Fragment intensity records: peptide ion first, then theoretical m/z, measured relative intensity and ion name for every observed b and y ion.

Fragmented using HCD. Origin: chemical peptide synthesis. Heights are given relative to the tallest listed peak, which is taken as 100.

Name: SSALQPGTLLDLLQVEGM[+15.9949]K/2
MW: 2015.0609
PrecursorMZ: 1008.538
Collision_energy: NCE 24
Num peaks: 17
147.113 4 y1
246.108 36 b3
351.170 10 y3
359.193 55 b4
480.212 11 y4
487.251 59 b5
579.281 7 y5
707.339 6 y6
765.416 49 y14^2
820.423 11 y7
829.445 12 y15^2
933.507 5 y8
1048.534 9 y9
1161.618 16 y10
1274.702 10 y11
1432.772 5 y13
1529.824 100 y14

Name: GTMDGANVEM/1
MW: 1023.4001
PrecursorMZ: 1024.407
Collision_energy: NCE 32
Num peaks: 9
159.076 44 b2
279.101 59 y2
290.117 34 b3
378.169 29 y3
405.144 100 b4
462.165 34 b5
533.202 99 b6
647.245 77 b7
746.314 95 b8

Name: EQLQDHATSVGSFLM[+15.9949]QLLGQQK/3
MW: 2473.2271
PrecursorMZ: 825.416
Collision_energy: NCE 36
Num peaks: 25
147.113 15 y1
258.108 18 b2
275.171 27 y2
371.193 5 b3
403.230 9 y3
460.251 100 y4
499.251 2 b4
505.731 3 b9^2
573.336 67 y5
583.775 4 b11^2
614.278 4 b5
627.291 3 b12^2
686.420 35 y6
751.337 14 b6
814.478 23 y7
822.374 20 b7
923.422 16 b8
961.514 21 y8
1010.454 7 b9
1109.522 10 b10
1166.544 9 b11
1221.666 2 y10
1253.576 11 b12
1400.644 6 b13
1513.728 3 b14

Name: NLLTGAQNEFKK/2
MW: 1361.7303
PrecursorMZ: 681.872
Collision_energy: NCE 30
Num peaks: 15
147.113 18 y1
228.134 75 b2
275.208 7 y2
341.218 48 b3
422.276 6 y3
442.266 11 b4
511.767 15 y9^2
568.309 32 y10^2
624.851 5 y11^2
665.362 6 y5
793.420 10 y6
864.457 11 y7
921.479 58 y8
1022.527 100 y9
1135.611 51 y10

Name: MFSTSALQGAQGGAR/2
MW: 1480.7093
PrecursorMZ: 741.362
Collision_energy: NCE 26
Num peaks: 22
175.119 6 y1
279.116 33 b2
303.178 3 y3
360.199 25 y4
366.148 17 b3
488.258 20 y5
559.295 16 y6
602.307 9 y13^2
616.316 100 y7
625.265 10 b6
675.842 7 y14^2
738.349 10 b7
744.375 99 y8
857.459 82 y9
866.408 8 b8
923.429 3 b9
928.496 51 y10
994.466 2 b10
1015.528 49 y11
1116.576 23 y12
1203.608 53 y13
1350.676 2 y14